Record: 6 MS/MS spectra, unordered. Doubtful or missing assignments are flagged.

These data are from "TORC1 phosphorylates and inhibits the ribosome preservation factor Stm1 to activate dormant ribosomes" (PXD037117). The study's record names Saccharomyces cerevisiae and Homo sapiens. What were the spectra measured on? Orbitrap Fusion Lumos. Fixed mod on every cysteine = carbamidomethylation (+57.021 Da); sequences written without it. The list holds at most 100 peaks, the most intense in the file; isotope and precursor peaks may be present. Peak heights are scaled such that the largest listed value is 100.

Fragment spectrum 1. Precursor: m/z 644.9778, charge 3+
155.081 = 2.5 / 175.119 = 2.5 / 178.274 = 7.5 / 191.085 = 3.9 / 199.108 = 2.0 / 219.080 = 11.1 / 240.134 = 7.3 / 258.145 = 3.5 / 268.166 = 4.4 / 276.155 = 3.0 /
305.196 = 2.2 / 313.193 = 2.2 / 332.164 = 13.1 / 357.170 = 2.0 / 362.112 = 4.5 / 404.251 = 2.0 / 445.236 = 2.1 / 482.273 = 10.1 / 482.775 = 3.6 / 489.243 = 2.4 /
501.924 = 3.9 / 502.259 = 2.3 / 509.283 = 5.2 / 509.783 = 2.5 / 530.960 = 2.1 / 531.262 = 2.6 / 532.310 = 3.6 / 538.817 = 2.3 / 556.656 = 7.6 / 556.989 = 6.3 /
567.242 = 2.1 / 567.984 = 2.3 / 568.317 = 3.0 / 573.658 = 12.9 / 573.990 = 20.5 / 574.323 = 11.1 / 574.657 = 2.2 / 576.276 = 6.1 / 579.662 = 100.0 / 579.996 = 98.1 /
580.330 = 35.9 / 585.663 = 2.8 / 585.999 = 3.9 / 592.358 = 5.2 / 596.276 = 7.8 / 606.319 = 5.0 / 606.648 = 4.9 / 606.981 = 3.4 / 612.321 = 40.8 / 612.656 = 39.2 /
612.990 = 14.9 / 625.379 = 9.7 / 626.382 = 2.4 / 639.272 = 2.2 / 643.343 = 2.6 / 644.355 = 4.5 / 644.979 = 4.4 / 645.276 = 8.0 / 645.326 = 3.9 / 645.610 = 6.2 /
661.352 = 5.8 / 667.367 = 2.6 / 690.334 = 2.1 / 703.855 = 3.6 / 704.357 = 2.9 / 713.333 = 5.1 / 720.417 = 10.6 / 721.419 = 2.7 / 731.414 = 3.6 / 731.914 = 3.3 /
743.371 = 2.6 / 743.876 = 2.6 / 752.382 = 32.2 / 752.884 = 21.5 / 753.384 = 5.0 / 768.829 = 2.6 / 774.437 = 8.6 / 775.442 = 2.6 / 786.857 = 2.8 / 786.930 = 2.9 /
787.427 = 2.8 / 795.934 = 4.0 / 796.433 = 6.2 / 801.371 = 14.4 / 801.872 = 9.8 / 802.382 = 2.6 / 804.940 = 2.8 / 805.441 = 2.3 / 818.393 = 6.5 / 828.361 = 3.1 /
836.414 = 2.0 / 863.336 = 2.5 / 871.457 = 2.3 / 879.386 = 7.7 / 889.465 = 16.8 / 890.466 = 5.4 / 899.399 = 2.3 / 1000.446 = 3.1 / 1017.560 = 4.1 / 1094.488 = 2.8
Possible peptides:
1. S[Phospho]LRLS[Phospho]AQKDLEQKEK: 0.99
Mass error: -0.2 ppm; Backbone bonds with an ion: 7 of 14; Residues the ladder does not order: S1-Q7, E14-K15
Peaks accounted for: 258.145 = y2-H2O; 276.155 = y2; 404.251 = y3; 445.236 = y7(2+); 509.283 = y8(2+); 509.783 = y8(2+) M+1; 531.262 = b9-H3PO4(2+); 532.310 = y4; 612.321 = precursor-H3PO4(3+); 612.656 = precursor-H3PO4(3+) M+1; 612.990 = precursor-H3PO4(3+) M+2; 643.343 = y5-H2O; 644.979 = precursor(3+); 661.352 = y5; 690.334 = b6-H3PO4; 774.437 = y6; 775.442 = y6 M+1; 818.393 = b7-H3PO4; 871.457 = y7-H2O; 889.465 = y7; 890.466 = y7 M+1; 1017.560 = y8

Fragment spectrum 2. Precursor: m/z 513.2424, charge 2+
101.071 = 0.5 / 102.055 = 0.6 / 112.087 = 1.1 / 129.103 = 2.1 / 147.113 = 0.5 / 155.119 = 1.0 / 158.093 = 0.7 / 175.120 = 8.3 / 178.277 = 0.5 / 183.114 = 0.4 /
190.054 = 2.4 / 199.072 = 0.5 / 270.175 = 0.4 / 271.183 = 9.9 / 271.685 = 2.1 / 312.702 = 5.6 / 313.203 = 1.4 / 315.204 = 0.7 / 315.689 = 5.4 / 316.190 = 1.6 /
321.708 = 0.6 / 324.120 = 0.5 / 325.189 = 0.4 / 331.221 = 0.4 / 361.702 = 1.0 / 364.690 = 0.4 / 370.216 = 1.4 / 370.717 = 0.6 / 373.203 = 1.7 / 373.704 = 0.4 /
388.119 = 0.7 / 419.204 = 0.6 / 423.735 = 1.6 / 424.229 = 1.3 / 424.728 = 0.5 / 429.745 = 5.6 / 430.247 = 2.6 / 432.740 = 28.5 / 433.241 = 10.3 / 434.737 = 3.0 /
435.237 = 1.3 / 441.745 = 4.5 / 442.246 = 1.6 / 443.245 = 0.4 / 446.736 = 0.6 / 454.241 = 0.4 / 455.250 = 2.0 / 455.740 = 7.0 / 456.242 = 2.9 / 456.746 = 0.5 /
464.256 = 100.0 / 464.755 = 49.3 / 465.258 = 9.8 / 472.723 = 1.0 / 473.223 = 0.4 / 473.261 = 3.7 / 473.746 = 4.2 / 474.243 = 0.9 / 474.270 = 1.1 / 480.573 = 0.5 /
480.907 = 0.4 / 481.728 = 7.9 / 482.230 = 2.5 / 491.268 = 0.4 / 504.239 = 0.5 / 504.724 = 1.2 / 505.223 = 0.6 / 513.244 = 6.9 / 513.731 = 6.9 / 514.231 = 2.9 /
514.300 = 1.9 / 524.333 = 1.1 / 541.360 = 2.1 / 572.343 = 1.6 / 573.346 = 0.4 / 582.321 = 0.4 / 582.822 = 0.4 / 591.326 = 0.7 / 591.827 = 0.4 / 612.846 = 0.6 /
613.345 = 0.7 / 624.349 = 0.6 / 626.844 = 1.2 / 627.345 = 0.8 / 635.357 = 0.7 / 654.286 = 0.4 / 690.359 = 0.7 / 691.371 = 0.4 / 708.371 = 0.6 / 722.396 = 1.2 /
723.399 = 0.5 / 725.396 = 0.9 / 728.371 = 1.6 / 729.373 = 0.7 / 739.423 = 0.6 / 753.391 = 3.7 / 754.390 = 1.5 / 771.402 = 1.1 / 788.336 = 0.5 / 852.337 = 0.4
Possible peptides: unidentified

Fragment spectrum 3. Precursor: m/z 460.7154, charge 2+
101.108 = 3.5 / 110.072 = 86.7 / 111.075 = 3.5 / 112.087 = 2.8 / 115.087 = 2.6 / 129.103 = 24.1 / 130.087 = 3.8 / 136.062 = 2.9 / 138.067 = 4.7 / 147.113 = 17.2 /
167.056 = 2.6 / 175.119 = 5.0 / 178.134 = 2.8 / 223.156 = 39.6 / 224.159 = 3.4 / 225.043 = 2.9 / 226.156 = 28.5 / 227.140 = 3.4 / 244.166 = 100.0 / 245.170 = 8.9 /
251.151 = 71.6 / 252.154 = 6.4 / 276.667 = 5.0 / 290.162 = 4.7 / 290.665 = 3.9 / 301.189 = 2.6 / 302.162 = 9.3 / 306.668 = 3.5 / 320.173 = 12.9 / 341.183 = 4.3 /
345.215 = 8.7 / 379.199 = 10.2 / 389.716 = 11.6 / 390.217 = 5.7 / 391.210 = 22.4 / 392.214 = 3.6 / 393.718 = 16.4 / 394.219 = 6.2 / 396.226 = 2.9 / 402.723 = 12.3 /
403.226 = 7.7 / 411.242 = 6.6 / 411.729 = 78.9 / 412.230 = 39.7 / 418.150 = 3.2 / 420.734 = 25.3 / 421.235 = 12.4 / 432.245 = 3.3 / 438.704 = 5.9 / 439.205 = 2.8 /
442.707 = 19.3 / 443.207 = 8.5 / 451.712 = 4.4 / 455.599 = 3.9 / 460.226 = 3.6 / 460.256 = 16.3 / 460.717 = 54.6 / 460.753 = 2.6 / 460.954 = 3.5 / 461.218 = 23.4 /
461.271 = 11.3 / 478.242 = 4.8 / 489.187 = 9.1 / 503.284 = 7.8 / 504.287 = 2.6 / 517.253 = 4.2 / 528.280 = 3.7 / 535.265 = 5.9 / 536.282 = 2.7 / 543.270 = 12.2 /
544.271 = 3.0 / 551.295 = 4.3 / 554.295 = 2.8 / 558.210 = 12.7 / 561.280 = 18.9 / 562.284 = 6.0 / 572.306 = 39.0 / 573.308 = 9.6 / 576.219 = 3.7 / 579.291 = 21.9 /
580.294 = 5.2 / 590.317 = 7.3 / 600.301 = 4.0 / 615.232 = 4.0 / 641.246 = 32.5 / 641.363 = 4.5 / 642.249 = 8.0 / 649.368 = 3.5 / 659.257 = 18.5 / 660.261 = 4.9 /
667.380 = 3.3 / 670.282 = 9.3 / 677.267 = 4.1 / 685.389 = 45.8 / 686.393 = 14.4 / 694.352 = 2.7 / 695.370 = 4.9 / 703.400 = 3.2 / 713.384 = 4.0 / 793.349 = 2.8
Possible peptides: no peptide assigned

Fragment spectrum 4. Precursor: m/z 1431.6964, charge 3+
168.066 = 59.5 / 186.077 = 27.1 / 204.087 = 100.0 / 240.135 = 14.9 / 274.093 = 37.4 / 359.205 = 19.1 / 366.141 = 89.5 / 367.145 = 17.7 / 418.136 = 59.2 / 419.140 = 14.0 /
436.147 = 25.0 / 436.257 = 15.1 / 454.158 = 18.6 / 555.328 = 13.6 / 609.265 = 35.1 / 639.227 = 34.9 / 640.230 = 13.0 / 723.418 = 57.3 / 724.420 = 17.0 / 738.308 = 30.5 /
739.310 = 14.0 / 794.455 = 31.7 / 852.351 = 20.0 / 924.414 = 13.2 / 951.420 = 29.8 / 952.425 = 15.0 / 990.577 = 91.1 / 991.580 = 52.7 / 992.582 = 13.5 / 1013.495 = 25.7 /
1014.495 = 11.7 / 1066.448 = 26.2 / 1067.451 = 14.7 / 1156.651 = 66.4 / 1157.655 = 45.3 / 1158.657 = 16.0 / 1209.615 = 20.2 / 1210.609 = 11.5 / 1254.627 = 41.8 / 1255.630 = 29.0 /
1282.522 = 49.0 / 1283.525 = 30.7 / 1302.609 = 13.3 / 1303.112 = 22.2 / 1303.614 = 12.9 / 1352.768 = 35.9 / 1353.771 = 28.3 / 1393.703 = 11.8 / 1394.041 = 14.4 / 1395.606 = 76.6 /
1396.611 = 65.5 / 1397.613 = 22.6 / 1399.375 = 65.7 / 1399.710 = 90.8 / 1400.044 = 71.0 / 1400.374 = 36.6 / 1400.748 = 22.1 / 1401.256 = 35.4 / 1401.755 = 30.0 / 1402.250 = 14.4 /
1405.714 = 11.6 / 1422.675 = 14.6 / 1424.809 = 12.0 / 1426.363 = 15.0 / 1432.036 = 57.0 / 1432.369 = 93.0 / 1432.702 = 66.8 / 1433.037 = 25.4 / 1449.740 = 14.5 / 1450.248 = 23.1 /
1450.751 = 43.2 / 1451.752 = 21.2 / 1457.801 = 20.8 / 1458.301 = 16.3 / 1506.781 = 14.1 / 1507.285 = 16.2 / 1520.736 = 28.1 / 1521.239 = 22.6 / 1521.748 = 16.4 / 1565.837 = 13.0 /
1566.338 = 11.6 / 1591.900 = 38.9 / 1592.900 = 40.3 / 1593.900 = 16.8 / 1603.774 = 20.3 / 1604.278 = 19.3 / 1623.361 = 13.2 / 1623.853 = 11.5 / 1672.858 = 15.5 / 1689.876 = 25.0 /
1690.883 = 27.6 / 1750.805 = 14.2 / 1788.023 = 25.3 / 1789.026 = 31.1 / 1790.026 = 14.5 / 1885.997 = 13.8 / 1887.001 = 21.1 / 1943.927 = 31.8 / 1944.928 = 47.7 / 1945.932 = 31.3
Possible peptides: no reliable match

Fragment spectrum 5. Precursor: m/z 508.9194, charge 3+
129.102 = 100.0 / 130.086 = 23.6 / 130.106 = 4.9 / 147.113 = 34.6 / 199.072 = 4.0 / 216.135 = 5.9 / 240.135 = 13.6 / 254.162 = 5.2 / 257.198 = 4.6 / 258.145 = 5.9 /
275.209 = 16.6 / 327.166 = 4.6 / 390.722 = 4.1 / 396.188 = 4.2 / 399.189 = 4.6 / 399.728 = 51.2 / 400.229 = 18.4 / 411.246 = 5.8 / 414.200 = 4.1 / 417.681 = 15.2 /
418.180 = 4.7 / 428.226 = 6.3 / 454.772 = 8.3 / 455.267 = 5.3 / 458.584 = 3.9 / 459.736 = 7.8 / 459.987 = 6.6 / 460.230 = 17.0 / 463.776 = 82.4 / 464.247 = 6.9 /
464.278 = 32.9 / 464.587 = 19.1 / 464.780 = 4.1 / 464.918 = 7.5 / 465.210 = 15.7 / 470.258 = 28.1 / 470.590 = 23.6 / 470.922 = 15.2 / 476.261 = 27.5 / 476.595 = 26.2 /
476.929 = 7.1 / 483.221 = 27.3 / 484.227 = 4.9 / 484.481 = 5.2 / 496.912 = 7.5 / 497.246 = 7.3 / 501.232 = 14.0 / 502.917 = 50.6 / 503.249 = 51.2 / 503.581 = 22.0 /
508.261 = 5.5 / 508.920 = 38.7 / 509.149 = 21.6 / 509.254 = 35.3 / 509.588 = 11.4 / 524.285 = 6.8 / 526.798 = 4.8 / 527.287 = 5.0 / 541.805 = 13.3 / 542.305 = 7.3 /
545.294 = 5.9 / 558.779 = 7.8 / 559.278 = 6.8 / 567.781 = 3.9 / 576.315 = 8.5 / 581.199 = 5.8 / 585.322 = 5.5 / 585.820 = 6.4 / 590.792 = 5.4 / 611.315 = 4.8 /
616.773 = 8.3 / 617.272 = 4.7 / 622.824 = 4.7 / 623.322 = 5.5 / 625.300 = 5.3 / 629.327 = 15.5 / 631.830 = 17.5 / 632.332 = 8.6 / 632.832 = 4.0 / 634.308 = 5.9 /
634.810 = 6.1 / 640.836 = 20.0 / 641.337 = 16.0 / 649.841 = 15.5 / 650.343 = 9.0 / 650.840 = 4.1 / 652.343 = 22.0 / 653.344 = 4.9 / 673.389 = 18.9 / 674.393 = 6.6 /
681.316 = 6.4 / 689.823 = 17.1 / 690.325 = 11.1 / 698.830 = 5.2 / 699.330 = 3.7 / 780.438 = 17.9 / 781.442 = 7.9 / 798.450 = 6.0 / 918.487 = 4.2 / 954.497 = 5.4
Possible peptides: unidentified

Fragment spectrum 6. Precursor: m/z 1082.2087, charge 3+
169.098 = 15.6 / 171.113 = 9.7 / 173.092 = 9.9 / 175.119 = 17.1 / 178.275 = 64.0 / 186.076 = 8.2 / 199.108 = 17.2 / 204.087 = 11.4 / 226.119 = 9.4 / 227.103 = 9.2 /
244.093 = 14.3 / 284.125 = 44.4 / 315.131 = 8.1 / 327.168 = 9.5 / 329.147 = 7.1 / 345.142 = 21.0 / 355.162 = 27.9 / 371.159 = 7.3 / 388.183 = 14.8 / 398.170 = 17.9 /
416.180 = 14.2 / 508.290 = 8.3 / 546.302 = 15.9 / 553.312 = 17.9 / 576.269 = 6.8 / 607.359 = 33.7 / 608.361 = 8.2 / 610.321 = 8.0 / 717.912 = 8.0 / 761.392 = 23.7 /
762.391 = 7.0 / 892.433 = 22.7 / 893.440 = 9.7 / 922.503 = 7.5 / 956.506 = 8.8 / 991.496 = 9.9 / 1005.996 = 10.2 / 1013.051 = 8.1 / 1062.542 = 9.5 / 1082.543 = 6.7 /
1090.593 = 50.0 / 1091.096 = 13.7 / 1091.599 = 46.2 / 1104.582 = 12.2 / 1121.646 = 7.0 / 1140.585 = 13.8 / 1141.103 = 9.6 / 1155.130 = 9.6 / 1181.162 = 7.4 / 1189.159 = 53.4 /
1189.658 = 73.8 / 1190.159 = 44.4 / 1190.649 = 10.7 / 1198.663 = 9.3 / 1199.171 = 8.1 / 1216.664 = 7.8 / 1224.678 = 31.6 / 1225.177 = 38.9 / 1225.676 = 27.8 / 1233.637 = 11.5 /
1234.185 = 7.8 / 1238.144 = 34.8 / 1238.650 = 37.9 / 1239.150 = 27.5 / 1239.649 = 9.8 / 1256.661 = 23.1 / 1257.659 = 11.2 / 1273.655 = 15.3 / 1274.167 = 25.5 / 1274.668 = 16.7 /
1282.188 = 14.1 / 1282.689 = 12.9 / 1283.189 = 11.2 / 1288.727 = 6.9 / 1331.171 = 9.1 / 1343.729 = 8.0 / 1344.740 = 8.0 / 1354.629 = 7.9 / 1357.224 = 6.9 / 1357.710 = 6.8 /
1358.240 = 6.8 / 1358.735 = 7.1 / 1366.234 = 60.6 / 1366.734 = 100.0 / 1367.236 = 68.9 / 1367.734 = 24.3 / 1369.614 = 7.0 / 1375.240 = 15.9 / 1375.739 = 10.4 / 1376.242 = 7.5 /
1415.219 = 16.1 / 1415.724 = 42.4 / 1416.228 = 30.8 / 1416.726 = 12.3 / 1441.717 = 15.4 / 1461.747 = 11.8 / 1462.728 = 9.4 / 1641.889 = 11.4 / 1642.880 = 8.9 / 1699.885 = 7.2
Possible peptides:
1. ATDGAPADAPVGVLGRPFPTPS[Phospho]PASLDVYVAR: 0.98
Mass error: +2.4 ppm; Backbone bonds with an ion: 12 of 31; Residues the ladder does not order: A1-T2, D3-G4, P6-A7, P10-T20, P21-S22, P23-A24, S25-D27, Y29-A31
Peaks accounted for: 169.098 = internal-AP; 171.113 = internal-LG; 173.092 = b2; 175.119 = y1; 199.108 = internal-PT; 226.119 = internal-GAP; 244.093 = internal-DGA; 284.125 = internal-PAD; 345.142 = b4; 355.162 = internal-APAD; 388.183 = a5; 398.170 = b5-H2O; 416.180 = b5; 508.290 = y4; 607.359 = y5; 608.361 = y5 M+1; 922.503 = y8; 956.506 = y18-H3PO4(2+); 1013.051 = y19-H3PO4(2+); 1090.593 = y10; 1091.599 = y10 M+1; 1189.159 = y23-H3PO4(2+); 1189.658 = y23-H3PO4(2+) M+1; 1190.159 = y23-H3PO4(2+) M+2; 1190.649 = y23-H3PO4(2+) M+3; 1224.678 = y24-H3PO4(2+); 1225.177 = y24-H3PO4(2+) M+1; 1225.676 = y24-H3PO4(2+) M+2; 1238.144 = y23(2+); 1238.650 = y23(2+) M+1; 1239.150 = y23(2+) M+2; 1239.649 = y23(2+) M+3; 1256.661 = y12-H3PO4; 1257.659 = y12-H3PO4 M+1; 1273.655 = y24(2+); 1274.167 = y24(2+) M+1; 1274.668 = y24(2+) M+2; 1282.188 = y25-H3PO4(2+); 1282.689 = y25-H3PO4(2+) M+1; 1283.189 = y25-H3PO4(2+) M+2; 1331.171 = y25(2+); 1354.629 = y12; 1366.234 = y27-H3PO4(2+); 1366.734 = y27-H3PO4(2+) M+1; 1367.236 = y27-H3PO4(2+) M+2; 1367.734 = y27-H3PO4(2+) M+3; 1415.219 = y27(2+); 1415.724 = y27(2+) M+1; 1416.228 = y27(2+) M+2; 1416.726 = y27(2+) M+3; 1441.717 = b29-H2O(2+)